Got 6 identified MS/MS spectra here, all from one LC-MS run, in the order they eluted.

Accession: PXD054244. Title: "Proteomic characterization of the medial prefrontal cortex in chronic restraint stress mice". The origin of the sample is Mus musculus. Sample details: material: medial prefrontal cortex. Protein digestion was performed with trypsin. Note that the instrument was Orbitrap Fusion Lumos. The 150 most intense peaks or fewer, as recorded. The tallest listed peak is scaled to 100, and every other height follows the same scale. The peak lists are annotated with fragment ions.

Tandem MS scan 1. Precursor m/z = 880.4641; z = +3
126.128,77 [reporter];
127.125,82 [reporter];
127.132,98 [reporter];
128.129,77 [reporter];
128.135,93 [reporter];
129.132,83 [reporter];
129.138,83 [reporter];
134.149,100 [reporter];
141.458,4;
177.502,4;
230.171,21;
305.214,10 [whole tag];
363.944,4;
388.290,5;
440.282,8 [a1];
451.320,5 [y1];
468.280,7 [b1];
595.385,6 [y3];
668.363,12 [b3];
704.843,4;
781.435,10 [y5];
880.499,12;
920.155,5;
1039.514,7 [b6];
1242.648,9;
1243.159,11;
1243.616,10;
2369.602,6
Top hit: [TMTpro]-YAEQQDEEEK[TMTpro]GEGSK[TMTpro]
Estimated confidence: fairly confident
Lower-ranked matches: none found
Calculated monoisotopic mass: 2638.3544 Da; Share of listed intensity explained: 89%; Order taken from the database: A2-E3, Q4-D6, E7-K10, G11-E12, G13-S14

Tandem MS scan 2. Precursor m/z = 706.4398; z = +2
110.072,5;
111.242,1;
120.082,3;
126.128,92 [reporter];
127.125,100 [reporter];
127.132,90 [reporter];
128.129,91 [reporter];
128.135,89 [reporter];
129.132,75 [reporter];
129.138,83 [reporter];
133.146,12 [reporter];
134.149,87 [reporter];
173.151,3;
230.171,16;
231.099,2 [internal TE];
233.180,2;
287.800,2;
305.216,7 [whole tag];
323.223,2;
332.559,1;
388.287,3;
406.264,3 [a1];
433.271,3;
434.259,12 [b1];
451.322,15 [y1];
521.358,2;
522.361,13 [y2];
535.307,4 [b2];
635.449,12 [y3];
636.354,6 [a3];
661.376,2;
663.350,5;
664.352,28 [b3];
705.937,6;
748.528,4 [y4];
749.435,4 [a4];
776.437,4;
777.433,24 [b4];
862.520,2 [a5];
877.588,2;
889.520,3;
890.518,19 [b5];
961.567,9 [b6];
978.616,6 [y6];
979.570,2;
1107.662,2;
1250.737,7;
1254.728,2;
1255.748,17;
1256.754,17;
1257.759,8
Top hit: [TMTpro]-ETEILAK[TMTpro]
Estimated confidence: confident
Lower-ranked matches: none found
Calculated monoisotopic mass: 1410.8579 Da; Share of listed intensity explained: 88%; Order taken from the database: none

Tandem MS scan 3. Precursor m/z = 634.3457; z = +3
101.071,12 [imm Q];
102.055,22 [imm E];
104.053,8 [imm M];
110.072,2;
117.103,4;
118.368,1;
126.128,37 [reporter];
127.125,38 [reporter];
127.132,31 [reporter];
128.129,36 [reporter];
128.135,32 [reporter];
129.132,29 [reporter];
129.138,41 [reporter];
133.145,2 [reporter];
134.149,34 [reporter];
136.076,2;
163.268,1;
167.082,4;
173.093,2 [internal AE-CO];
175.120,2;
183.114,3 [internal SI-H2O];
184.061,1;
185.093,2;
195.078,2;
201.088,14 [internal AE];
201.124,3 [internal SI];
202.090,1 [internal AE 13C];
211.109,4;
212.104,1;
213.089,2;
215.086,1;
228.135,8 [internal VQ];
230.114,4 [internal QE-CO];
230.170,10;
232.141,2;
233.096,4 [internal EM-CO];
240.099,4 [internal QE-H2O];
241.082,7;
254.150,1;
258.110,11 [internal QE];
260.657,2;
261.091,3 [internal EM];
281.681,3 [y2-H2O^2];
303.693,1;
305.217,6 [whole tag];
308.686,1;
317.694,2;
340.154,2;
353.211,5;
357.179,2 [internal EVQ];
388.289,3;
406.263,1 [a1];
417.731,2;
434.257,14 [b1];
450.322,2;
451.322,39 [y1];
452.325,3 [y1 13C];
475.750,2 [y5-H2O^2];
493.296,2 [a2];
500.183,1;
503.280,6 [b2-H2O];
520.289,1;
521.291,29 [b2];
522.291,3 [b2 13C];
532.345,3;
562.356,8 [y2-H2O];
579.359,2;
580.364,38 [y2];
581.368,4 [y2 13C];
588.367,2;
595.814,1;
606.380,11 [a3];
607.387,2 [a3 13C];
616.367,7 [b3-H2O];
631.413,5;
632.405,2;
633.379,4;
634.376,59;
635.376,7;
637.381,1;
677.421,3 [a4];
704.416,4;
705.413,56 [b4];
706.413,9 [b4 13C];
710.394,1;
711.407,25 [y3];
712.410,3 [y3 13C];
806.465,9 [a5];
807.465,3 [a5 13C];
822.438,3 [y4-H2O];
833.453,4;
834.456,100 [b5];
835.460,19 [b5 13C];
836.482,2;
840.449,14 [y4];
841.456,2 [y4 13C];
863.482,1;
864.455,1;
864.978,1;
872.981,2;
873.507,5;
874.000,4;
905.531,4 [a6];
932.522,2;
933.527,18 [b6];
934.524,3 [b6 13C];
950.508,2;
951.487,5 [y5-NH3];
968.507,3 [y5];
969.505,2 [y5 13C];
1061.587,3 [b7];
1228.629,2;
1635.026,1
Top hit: [TMTpro]-ESIAEVQEMEK[TMTpro]
Estimated confidence: confident
Lower-ranked matches: none found
Calculated monoisotopic mass: 1900.0109 Da; Share of listed intensity explained: 82%; Order taken from the database: I3-A4

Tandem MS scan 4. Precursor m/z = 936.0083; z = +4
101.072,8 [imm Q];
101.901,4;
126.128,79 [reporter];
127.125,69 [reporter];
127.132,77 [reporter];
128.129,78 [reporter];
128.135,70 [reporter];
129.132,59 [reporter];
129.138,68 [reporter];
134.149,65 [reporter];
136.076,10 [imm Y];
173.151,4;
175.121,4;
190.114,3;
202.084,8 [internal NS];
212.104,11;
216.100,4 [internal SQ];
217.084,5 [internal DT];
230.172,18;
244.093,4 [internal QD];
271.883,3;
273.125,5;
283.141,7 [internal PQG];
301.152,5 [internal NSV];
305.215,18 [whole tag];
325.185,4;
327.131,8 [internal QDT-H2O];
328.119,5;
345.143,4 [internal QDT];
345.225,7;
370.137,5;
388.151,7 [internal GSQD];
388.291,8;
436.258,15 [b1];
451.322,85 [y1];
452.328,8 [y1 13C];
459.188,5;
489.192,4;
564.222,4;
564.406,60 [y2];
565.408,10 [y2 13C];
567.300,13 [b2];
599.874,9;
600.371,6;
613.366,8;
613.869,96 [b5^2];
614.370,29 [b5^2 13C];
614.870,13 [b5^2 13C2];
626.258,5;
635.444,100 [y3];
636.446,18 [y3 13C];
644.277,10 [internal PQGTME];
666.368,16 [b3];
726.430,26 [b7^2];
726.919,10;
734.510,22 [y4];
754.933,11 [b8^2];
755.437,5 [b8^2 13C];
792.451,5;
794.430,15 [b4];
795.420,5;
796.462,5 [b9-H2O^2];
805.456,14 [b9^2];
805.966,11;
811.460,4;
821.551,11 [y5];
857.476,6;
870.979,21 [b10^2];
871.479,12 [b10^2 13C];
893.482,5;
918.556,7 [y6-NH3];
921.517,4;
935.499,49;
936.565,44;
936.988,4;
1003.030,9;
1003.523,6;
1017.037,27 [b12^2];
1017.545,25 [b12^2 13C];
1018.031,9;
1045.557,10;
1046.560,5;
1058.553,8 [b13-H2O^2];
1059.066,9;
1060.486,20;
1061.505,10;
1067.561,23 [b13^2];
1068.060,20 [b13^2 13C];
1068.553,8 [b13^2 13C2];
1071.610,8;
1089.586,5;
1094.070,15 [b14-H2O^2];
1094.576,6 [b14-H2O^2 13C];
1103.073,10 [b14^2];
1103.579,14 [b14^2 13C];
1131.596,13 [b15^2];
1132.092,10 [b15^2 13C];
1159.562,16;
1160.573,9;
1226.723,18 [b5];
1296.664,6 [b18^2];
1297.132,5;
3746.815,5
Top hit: [TMTpro]-MMVQK[TMTpro]PQGTMEYTAGSQDTLNSVALK[TMTpro]
Estimated confidence: confident
Lower-ranked matches: none found
Calculated monoisotopic mass: 3739.9769 Da; Share of listed intensity explained: 79%; Order taken from the database: P6-Q7, E11-Y12, S16-D18, T19-N21

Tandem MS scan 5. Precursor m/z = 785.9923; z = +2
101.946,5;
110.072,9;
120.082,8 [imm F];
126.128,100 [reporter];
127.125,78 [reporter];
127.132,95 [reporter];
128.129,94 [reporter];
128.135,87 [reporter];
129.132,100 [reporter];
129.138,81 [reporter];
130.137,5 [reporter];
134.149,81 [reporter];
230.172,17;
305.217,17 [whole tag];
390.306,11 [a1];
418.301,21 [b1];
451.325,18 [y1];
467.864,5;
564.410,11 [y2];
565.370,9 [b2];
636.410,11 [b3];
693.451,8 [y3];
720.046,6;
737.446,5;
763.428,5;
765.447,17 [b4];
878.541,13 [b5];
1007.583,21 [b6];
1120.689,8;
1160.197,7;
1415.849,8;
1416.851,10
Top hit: [TMTpro]-LFAELEIK[TMTpro]
Estimated confidence: confident
Lower-ranked matches: none found
Calculated monoisotopic mass: 1569.9627 Da; Share of listed intensity explained: 91%; Order taken from the database: none

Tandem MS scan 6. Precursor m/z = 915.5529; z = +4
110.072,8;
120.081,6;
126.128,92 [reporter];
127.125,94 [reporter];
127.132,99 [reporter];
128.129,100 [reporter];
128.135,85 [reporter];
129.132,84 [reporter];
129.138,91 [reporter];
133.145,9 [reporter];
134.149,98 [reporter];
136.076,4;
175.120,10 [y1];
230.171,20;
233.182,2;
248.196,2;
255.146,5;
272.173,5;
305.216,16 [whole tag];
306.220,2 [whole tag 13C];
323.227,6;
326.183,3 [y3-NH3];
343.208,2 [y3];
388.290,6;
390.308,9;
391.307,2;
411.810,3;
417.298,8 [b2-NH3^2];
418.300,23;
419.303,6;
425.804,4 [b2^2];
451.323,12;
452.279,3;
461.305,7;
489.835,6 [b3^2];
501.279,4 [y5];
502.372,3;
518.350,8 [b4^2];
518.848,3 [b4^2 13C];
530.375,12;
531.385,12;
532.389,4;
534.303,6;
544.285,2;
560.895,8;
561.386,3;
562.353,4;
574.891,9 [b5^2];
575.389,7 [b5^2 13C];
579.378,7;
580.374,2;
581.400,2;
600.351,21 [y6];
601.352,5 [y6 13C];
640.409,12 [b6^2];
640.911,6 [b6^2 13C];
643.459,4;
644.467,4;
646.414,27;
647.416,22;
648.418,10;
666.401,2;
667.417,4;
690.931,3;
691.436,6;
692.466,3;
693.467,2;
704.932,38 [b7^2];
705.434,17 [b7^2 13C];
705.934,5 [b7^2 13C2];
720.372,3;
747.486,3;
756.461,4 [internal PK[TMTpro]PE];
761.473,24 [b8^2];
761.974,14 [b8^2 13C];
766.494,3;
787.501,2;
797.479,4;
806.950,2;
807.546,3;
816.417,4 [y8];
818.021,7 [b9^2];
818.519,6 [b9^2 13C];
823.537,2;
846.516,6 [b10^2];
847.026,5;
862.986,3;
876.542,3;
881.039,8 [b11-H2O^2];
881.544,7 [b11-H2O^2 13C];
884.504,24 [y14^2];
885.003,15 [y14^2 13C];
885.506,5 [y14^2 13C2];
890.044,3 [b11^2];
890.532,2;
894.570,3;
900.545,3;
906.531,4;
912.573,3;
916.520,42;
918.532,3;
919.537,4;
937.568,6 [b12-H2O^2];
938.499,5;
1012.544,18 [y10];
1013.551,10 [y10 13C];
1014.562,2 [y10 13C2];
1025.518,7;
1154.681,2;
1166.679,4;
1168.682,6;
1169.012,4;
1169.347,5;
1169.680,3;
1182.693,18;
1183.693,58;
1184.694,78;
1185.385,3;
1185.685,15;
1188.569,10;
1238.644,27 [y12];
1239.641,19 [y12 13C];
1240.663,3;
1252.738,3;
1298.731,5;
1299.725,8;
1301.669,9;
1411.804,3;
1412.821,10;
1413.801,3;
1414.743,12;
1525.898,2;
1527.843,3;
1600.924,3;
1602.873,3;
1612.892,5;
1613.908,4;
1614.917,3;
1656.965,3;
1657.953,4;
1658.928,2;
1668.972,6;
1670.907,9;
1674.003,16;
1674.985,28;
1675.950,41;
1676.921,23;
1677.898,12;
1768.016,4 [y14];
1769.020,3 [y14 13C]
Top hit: [TMTpro]-K[TMTpro]LQGIMELLGSIPK[TMTpro]PEPVTDVSAPAR
Estimated confidence: fairly confident
Lower-ranked matches: none found
Calculated monoisotopic mass: 3658.1313 Da; Share of listed intensity explained: 59%; Order taken from the database: K1-L2, P13-K14, P15-E16, P17-V18, T19-D20, S22-A23, P24-A25
Looks chimeric with: [TMTpro]-LLIYSFAGEYVPR (2+), giving y2 272.17, b2 531.39, y4 534.30, b3 644.47, y6 720.37, b5 894.57, y10 1188.57, b9 1298.73, y12 1414.74